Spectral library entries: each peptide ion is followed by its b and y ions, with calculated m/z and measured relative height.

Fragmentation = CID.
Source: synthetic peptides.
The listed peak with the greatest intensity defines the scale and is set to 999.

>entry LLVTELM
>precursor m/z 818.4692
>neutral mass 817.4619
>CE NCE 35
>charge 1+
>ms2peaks
326.24; 195 <b3> / 392.18; 22 <y3> / 427.29; 119 <b4> / 493.23; 217 <y4> / 556.33; 315 <b5> / 592.30; 22 <y5> / 669.42; 999 <b6> / 705.39; 130 <y6>

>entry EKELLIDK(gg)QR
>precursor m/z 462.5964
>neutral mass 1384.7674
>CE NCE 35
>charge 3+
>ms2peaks
363.72; 20 <b6(2+)> / 387.19; 659 <b3> / 421.24; 20 <b7(2+)> / 443.76; 210 <y6(2+)> / 500.27; 90 <b4> / 542.31; 90 <b8(2+)> / 545.32; 300 <y3> / 564.82; 130 <y8(2+)> / 606.34; 30 <b9(2+)> / 613.36; 170 <b5>
660.34; 999 <y4> / 726.44; 60 <b6> / 773.43; 140 <y5> / 841.47; 30 <b7>

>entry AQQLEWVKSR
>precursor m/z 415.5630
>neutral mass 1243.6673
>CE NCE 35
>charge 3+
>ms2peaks
200.10; 110 <b2> / 328.16; 20 <b3> / 338.20; 40 <y5(2+)> / 402.72; 50 <y6(2+)> / 459.26; 170 <y7(2+)> / 523.29; 999 <y8(2+)> / 570.29; 10 <b5> / 587.32; 10 <y9(2+)>

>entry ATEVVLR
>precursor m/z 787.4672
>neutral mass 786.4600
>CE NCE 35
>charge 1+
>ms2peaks
288.20; 250 <y2> / 302.13; 125 <b3> / 387.27; 250 <y3> / 401.20; 874 <b4> / 486.34; 250 <y4> / 500.27; 999 <b5> / 613.36; 250 <b6>

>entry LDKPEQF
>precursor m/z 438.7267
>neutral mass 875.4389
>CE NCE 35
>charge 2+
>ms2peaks
166.09; 535 <y1> / 227.64; 95 <b4(2+)> / 229.12; 428 <b2> / 292.16; 36 <b5(2+)> / 294.14; 107 <y2> / 324.67; 119 <y5(2+)> / 356.19; 452 <b6(2+)> / 357.21; 214 <b3> / 382.18; 119 <y6(2+)> / 423.19; 809 <y3>
454.27; 48 <b4> / 520.24; 511 <y4> / 583.31; 190 <b5> / 648.34; 820 <y5> / 711.37; 999 <b6> / 763.36; 345 <y6>

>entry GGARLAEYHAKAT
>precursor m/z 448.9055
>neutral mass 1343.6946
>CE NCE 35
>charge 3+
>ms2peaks
191.10; 32 <y2> / 228.14; 32 <b5(2+)> / 264.15; 279 <y5(2+)> / 319.20; 54 <y3> / 328.18; 97 <b7(2+)> / 342.19; 54 <b4> / 345.68; 999 <y6(2+)> / 390.23; 408 <y4> / 409.71; 226 <b8(2+)> / 410.20; 118 <y7(2+)>
455.27; 43 <b5> / 478.24; 333 <b9(2+)> / 502.26; 75 <y9(2+)> / 513.76; 193 <b10(2+)> / 526.31; 129 <b6> / 577.81; 505 <b11(2+)> / 580.31; 43 <y10(2+)> / 613.33; 623 <b12(2+)> / 615.83; 75 <y11(2+)> / 644.34; 32 <y12(2+)>
655.35; 817 <b7> / 690.36; 43 <y6> / 818.42; 215 <b8> / 819.40; 107 <y7> / 955.47; 21 <b9> / 1026.51; 21 <b10>

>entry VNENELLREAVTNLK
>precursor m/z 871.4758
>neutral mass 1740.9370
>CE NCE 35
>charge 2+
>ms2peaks
260.20; 30 <y2> / 343.16; 30 <b3> / 374.24; 90 <y3> / 457.20; 30 <b4> / 465.77; 10 <y8(2+)> / 475.29; 270 <y4> / 522.31; 20 <y9(2+)> / 549.28; 60 <b9(2+)> / 574.36; 100 <y5> / 578.86; 20 <y10(2+)>
584.80; 150 <b10(2+)> / 586.25; 70 <b5> / 634.34; 60 <b11(2+)> / 643.38; 70 <y11(2+)> / 645.39; 100 <y6> / 684.86; 90 <b12(2+)> / 699.33; 70 <b6> / 700.40; 400 <y12(2+)> / 741.88; 60 <b13(2+)> / 764.92; 130 <y13(2+)>
774.44; 80 <y7> / 798.42; 280 <b14(2+)> / 812.41; 20 <b7> / 821.94; 180 <y14(2+)> / 930.54; 130 <y8> / 968.52; 150 <b8> / 1043.62; 70 <y9> / 1097.56; 200 <b9> / 1156.70; 130 <y10> / 1168.60; 430 <b10>
1267.66; 999 <b11> / 1285.75; 60 <y11> / 1368.71; 290 <b12> / 1399.79; 40 <y12> / 1482.75; 220 <b13> / 1528.83; 20 <y13> / 1595.84; 190 <b14>

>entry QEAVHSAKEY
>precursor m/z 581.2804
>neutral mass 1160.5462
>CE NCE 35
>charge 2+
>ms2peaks
182.08; 81 <y1> / 258.11; 145 <b2> / 283.14; 32 <b5(2+)> / 299.15; 32 <y5(2+)> / 311.12; 161 <y2> / 329.15; 177 <b3> / 362.17; 81 <b7(2+)> / 367.68; 145 <y6(2+)> / 417.21; 193 <y7(2+)> / 426.22; 16 <b8(2+)>
428.21; 145 <b4> / 439.22; 145 <y3> / 452.73; 274 <y8(2+)> / 490.74; 999 <b9(2+)> / 510.26; 290 <y4> / 517.25; 48 <y9(2+)> / 565.27; 210 <b5> / 597.29; 419 <y5> / 652.30; 129 <b6> / 723.34; 161 <b7>
734.35; 660 <y6> / 833.42; 322 <y7> / 851.44; 387 <b8> / 904.45; 451 <y8>

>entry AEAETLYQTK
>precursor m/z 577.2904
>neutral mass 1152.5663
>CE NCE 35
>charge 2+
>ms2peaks
201.09; 310 <b2> / 248.16; 90 <y2> / 272.12; 120 <b3> / 376.22; 200 <y3> / 377.21; 20 <y6(2+)> / 401.17; 190 <b4> / 477.25; 100 <y8(2+)> / 502.21; 120 <b5> / 539.28; 839 <y4> / 541.77; 40 <y9(2+)>
615.30; 390 <b6> / 652.37; 320 <y5> / 753.41; 649 <y6> / 778.36; 160 <b7> / 882.46; 340 <y7> / 906.42; 140 <b8> / 953.49; 999 <y8> / 1007.47; 110 <b9>

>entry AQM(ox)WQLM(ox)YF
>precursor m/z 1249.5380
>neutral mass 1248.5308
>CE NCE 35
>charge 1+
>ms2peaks
476.18; 10 <y3> / 533.22; 30 <b4> / 589.27; 30 <y4> / 661.28; 120 <b5> / 717.33; 60 <y5> / 774.36; 260 <b6> / 903.41; 180 <y6> / 921.40; 460 <b7> / 1050.44; 150 <y7> / 1084.46; 999 <b8>

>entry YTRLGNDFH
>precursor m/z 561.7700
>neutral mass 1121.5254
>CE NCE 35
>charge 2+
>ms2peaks
303.15; 390 <y2> / 410.70; 10 <b7(2+)> / 418.17; 20 <y3> / 421.22; 50 <b3> / 429.71; 20 <y7(2+)> / 480.24; 30 <y8(2+)> / 484.24; 10 <b8(2+)> / 532.22; 20 <y4> / 534.30; 60 <b4> / 589.24; 40 <y5>
591.32; 20 <b5> / 702.32; 60 <y6> / 705.37; 40 <b6> / 820.39; 999 <b7> / 858.42; 20 <y7> / 967.46; 549 <b8>